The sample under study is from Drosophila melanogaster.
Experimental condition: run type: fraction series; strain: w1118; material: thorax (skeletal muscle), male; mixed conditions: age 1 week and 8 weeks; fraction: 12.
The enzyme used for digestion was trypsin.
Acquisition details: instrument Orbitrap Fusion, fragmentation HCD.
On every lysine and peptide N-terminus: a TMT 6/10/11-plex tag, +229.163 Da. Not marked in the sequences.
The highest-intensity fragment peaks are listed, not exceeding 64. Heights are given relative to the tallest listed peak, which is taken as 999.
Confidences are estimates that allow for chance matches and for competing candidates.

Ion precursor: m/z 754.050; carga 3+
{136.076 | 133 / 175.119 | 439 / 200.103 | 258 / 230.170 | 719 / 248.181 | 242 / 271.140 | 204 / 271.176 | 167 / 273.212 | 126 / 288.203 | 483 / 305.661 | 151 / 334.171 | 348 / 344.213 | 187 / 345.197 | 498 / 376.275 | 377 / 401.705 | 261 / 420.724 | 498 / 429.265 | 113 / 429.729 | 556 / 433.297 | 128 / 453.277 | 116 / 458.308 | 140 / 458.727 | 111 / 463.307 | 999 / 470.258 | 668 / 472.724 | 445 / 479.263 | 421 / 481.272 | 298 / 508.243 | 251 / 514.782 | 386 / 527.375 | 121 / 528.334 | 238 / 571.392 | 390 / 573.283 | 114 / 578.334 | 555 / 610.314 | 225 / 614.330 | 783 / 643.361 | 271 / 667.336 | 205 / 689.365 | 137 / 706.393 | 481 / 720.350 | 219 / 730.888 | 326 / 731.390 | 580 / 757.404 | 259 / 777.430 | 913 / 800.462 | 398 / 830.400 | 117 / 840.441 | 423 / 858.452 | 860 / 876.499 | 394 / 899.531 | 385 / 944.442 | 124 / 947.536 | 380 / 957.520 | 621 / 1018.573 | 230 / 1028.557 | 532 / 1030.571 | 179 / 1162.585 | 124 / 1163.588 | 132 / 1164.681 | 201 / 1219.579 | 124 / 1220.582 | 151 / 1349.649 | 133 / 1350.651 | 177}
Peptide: NHEGYNANTMVNDIAVIR, probability 0.99
PTMs: only the fixed ones; Monoisotopic mass: 2259.1269 Da; Share of listed intensity explained: 31%; Bonds covered: 14 of 17; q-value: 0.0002; Protein match: Trypsin alpha (alphaTry, P04814); Location: 104-121; Taxon: Drosophila melanogaster; Observed mass: 2259.128 Da
Peak identities:
{136.076 | 133 imm Y / 175.119 | 439 y1+ / 200.103 | 258 ? / 230.170 | 719 tag ion / 248.181 | 242 ? / 271.140 | 204 ? / 271.176 | 167 y2-NH3+ / 273.212 | 126 ? / 288.203 | 483 y2+ / 305.661 | 151 b3++ / 334.171 | 348 b4++ / 344.213 | 187 b1+ / 345.197 | 498 ? / 376.275 | 377 ? / 401.705 | 261 ? / 420.724 | 498 ? / 429.265 | 113 ? / 429.729 | 556 ? / 433.297 | 128 ? / 453.277 | 116 a2+ / 458.308 | 140 y4+ / 458.727 | 111 ? / 463.307 | 999 ? / 470.258 | 668 ? / 472.724 | 445 b6++ / 479.263 | 421 ? / 481.272 | 298 b2+ / 508.243 | 251 b7++ / 514.782 | 386 ? / 527.375 | 121 ? / 528.334 | 238 ? / 571.392 | 390 y5+ / 573.283 | 114 ? / 578.334 | 555 ? / 610.314 | 225 b3+ / 614.330 | 783 y11-H2O++ / 643.361 | 271 ? / 667.336 | 205 b4+ / 689.365 | 137 ? / 706.393 | 481 ? / 720.350 | 219 ? / 730.888 | 326 ? / 731.390 | 580 ? / 757.404 | 259 ? / 777.430 | 913 ? / 800.462 | 398 y7+ / 830.400 | 117 b5+ / 840.441 | 423 ? / 858.452 | 860 ? / 876.499 | 394 ? / 899.531 | 385 y8+ / 944.442 | 124 b6+ / 947.536 | 380 ? / 957.520 | 621 ? / 1018.573 | 230 ? / 1028.557 | 532 ? / 1030.571 | 179 y9+ / 1162.585 | 124 ? / 1163.588 | 132 ? / 1164.681 | 201 ? / 1219.579 | 124 ? / 1220.582 | 151 ? / 1349.649 | 133 ? / 1350.651 | 177 ?}